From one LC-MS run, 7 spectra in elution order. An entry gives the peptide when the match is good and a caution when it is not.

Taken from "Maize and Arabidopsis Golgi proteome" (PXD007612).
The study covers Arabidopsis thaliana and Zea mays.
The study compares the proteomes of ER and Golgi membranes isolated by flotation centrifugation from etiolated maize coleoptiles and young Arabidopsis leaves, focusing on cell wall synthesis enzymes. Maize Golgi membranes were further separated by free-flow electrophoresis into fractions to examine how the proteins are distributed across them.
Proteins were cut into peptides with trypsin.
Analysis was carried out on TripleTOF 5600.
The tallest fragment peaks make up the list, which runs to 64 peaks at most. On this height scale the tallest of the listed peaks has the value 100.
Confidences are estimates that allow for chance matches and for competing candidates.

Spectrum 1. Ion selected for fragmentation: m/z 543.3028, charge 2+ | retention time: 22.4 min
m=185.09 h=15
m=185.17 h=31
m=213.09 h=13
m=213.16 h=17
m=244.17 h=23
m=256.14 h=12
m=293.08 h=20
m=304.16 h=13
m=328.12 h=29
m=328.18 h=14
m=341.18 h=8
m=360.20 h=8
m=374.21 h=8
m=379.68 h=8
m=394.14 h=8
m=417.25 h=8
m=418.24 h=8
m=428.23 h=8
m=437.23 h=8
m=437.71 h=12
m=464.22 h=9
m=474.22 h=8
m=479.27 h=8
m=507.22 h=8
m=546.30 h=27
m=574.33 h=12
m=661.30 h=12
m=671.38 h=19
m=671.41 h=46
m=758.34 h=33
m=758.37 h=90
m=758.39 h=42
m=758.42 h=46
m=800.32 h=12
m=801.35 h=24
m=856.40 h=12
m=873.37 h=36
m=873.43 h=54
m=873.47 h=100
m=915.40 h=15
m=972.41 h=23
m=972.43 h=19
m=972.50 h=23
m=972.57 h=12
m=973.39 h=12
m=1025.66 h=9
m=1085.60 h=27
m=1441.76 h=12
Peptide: IVDSPSIQAR
Estimated confidence: probable, 95%
Competing matches: none in contention
Matched intensity: 27%
Measured neutral mass: 1084.591 Da
What each peak is:
185.17  a2
213.16  b2
328.18  b3
374.21  y3
428.23  y8-H2O^2
437.23  y8^2
574.33  y5
671.38  y6
758.42  y7
856.40  y8-NH3
873.43  y8
972.50  y9
1085.60  p

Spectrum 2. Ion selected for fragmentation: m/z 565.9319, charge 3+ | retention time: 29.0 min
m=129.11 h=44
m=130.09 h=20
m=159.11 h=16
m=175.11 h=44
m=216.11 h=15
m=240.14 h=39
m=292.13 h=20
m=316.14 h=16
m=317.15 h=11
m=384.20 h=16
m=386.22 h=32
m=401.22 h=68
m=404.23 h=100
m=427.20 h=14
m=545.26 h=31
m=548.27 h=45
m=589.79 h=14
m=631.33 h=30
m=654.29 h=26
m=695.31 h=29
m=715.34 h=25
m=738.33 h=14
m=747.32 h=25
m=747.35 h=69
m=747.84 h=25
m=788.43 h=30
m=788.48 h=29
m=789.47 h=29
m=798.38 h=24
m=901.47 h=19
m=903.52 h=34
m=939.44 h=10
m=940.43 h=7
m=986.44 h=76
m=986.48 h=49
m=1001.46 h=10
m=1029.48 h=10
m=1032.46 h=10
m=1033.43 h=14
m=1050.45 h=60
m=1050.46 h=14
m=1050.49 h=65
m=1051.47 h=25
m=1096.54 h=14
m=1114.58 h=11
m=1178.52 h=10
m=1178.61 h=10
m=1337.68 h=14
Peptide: TTWEKPEEFM(ox)PER
Estimated confidence: probable, 95%
Competing matches: none in contention
Matched intensity: 32%
Measured neutral mass: 1694.774 Da
What each peak is:
175.11  y1
384.20  y3-NH3
401.22  y3
548.27  y4
589.79  y9^2
631.33  y5-CH4SO
654.29  y10^2
695.31  y5
715.34  y11-CH4SO^2
738.33  y11-H2O^2
747.35  y11^2
1001.46  b8
1032.46  y8-H2O
1033.43  y8-NH3
1050.46  y8
1178.52  y9

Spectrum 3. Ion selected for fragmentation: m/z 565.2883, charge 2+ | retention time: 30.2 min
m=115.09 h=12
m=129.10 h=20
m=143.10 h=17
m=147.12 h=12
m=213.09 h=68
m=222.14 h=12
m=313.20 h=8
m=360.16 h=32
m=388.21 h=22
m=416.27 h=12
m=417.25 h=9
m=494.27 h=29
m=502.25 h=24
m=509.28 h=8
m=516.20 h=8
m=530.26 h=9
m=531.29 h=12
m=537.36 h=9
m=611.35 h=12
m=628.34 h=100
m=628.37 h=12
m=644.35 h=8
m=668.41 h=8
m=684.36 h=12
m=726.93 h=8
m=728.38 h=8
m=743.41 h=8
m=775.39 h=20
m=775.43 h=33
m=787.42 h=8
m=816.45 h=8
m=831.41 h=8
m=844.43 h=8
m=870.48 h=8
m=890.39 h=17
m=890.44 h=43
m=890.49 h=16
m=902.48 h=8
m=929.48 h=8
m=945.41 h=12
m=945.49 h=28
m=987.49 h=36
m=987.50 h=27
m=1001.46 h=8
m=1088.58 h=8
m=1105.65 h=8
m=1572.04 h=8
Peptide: AAPDFPDAVAR
Estimated confidence: probable, 95%
Competing matches: none in contention
Matched intensity: 38%
Measured neutral mass: 1128.562 Da
What each peak is:
360.16  int. PDF
388.21  y7^2
416.27  y4
494.27  y9^2
531.29  y5
628.34  y6
775.39  y7
890.44  y8
987.49  y9

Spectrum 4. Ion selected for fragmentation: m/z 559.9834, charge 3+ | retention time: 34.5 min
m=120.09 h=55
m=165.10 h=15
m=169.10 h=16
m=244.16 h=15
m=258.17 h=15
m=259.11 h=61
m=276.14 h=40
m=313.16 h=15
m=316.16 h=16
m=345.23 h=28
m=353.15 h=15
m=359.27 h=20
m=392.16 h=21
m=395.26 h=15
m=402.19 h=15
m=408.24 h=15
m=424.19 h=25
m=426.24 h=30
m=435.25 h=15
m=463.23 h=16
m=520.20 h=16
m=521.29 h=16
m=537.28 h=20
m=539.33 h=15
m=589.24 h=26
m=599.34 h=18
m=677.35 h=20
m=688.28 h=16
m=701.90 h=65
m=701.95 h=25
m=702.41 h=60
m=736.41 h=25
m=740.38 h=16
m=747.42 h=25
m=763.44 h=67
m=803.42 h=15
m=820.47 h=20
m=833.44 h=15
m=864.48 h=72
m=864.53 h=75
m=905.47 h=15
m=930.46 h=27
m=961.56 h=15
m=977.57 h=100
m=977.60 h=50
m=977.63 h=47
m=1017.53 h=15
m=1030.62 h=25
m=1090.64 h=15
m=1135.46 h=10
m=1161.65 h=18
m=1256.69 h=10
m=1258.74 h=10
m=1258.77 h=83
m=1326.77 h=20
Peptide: FQGSPAIITYRVPTK
Estimated confidence: probable, 90%
Competing matches: none in contention
Matched intensity: 34%
Measured neutral mass: 1676.928 Da
What each peak is:
120.09  a1
259.11  b2-NH3
276.14  b2
395.26  int. PAII
402.19  b4-H2O
701.90  y13^2
763.44  y6
864.48  y7
977.57  y8
1090.64  y9
1161.65  y10
1258.74  y11

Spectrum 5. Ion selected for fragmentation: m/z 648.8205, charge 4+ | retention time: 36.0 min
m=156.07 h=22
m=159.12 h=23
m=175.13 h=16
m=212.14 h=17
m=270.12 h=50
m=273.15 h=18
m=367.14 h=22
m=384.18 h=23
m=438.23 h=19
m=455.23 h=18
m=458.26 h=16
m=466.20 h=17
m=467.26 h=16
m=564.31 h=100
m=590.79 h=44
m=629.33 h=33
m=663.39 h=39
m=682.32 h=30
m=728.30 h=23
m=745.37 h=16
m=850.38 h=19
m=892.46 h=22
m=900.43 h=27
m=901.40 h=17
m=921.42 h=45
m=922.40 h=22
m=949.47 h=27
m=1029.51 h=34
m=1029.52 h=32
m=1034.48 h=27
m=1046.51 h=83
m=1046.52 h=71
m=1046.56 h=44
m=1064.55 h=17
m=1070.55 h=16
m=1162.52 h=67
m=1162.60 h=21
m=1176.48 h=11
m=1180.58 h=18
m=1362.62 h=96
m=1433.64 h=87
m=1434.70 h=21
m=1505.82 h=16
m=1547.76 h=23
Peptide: none found
Measured neutral mass: 2591.253 Da

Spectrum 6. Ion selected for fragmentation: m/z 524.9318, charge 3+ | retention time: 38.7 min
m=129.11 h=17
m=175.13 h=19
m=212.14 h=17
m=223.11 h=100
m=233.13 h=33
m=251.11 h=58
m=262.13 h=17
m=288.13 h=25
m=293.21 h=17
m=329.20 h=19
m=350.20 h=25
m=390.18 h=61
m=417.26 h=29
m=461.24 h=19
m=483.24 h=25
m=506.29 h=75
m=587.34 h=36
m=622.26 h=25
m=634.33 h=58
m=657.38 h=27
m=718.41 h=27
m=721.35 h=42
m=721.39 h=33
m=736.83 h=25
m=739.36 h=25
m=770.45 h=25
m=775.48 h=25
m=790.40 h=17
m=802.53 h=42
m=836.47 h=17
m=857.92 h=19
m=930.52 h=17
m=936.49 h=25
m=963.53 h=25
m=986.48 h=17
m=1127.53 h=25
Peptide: SYVPYELSQAM(ox)LR
Estimated confidence: probable, 90%
Competing matches: none in contention
Matched intensity: 44%
Measured neutral mass: 1571.774 Da
What each peak is:
175.13  y1
223.11  a2
251.11  b2
390.18  int. PYE
506.29  y4
634.33  y5
657.38  y6-CH4SO
721.35  y6
739.36  b6
963.53  y8

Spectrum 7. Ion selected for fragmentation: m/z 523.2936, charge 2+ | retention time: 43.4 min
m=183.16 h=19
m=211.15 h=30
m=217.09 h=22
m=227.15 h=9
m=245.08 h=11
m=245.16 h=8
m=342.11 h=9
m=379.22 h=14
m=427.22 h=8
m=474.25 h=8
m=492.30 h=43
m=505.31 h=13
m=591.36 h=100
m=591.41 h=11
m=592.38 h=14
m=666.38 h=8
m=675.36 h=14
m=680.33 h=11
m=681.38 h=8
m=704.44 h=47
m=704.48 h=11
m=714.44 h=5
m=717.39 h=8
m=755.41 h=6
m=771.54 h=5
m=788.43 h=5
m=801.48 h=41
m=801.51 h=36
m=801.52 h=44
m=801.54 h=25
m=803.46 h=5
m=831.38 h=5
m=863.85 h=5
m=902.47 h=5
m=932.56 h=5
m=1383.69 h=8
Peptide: DEPLVLFGR
Estimated confidence: likely, 80%
Competing matches: none in contention
Measured neutral mass: 1044.573 Da
What each peak is:
211.15  int. PL
217.09  a2
245.08  b2
379.22  y3
492.30  y4
591.36  y5
704.44  y6
801.51  y7